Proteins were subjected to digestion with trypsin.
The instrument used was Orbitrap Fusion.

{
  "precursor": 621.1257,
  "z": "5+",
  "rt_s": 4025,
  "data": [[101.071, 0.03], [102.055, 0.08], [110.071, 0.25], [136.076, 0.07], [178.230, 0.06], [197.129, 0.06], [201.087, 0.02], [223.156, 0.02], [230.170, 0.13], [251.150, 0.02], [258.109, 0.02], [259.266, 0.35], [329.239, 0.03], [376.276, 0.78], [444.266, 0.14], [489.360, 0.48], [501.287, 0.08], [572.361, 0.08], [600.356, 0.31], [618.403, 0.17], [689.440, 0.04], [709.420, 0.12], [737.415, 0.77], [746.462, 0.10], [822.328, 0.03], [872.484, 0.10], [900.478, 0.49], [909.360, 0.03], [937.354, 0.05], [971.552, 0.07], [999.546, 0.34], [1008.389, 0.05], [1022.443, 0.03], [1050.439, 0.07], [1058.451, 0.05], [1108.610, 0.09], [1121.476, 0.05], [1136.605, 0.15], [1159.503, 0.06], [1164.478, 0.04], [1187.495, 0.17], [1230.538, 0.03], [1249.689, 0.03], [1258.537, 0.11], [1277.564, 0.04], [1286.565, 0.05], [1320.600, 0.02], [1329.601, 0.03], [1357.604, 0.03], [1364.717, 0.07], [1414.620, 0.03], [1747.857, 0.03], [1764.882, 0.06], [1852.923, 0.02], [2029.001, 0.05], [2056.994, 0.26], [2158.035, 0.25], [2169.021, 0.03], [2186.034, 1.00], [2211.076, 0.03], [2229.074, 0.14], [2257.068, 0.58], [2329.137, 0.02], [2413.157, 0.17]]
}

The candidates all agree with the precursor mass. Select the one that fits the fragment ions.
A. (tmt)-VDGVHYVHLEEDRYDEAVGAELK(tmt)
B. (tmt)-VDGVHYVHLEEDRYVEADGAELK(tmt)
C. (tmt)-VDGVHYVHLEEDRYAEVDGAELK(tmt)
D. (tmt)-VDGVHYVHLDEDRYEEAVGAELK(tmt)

It's D: (tmt)-VDGVHYVHLDEDRYEEAVGAELK(tmt).

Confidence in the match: confident, 99%
Labelled peaks: 102.06 -> E immonium; 110.07 -> H immonium; 136.08 -> Y immonium; 201.09 -> internal EA; 223.16 -> internal HL-CO; 230.17 -> intact tag; 251.15 -> internal HL; 258.11 -> internal GAE; 329.24 -> b1; 376.28 -> y1; 444.27 -> b2; 489.36 -> y2; 501.29 -> b3; 572.36 -> a4; 600.36 -> b4; 618.40 -> y3; 689.44 -> y4; 709.42 -> a5; 737.42 -> b5; 746.46 -> y5; 872.48 -> a6; 900.48 -> b6; 971.55 -> a7; 999.55 -> b7; 1108.61 -> a8; 1136.61 -> b8; 1249.69 -> b9; 1364.72 -> b10; 1747.86 -> b13-NH3; 1764.88 -> b13; 1852.92 -> y14; 2029.00 -> a15; 2056.99 -> b15; 2158.04 -> a16; 2169.02 -> b16-NH3; 2186.03 -> b16; 2229.07 -> a17; 2257.07 -> b17; 2413.16 -> b19